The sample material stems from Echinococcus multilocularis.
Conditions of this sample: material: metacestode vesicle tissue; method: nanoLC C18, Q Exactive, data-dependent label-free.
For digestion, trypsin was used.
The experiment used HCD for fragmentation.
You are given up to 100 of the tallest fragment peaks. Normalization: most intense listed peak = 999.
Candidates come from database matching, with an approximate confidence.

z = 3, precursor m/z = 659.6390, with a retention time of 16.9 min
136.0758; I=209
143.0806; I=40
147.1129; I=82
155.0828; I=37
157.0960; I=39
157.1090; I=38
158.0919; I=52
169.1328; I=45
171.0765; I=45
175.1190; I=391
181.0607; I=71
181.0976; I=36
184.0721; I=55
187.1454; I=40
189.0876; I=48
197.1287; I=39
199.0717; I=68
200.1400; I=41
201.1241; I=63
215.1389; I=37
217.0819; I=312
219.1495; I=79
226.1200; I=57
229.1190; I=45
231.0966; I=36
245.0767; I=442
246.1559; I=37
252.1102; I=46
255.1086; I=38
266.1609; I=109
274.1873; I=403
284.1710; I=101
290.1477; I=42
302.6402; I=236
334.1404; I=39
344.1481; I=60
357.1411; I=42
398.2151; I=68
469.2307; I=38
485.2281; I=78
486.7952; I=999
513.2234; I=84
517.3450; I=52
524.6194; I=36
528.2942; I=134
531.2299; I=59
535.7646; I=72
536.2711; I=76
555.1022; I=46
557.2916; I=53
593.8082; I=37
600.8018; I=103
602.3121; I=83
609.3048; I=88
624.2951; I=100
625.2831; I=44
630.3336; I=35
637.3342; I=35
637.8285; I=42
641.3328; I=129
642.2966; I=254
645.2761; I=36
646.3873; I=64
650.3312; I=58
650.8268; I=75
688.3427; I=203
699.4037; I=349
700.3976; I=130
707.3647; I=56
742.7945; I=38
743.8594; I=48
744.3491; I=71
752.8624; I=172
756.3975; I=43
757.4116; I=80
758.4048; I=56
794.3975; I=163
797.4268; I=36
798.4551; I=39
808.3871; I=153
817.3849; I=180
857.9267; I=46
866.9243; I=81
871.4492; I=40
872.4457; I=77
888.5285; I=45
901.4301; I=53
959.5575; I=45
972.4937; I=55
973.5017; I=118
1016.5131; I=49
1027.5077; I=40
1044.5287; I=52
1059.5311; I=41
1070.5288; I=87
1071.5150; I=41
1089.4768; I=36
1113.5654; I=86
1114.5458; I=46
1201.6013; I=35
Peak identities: 147.1129 -> y1, 517.3450 -> y4, 646.3873 -> y5, 888.5285 -> y7, 959.5575 -> y8, 602.3121 -> y10^2+, 688.3427 -> y12^2+, 752.8624 -> y13^2+, 817.3849 -> y14^2+, 866.9243 -> y15^2+, 245.0767 -> b2, 344.1481 -> b3, 200.1400 -> y3-NH3^2+, 593.8082 -> y10-NH3^2+, 650.8268 -> y11-H2O^2+, 743.8594 -> y13-H2O^2+, 744.3491 -> y13-NH3^2+, 808.3871 -> y14-H2O^2+, 857.9267 -> y15-H2O^2+, 217.0819 -> a2
Putative peptide: DEVEEGDEDANKETLRK (very high, 99%)
Mods: none
Intensity explained: 24%
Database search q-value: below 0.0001
Protein match: N acetylgalactosamine kinase (A0A068YA71)
Species: Echinococcus multilocularis
Precursor neutral mass: 1975.895 Da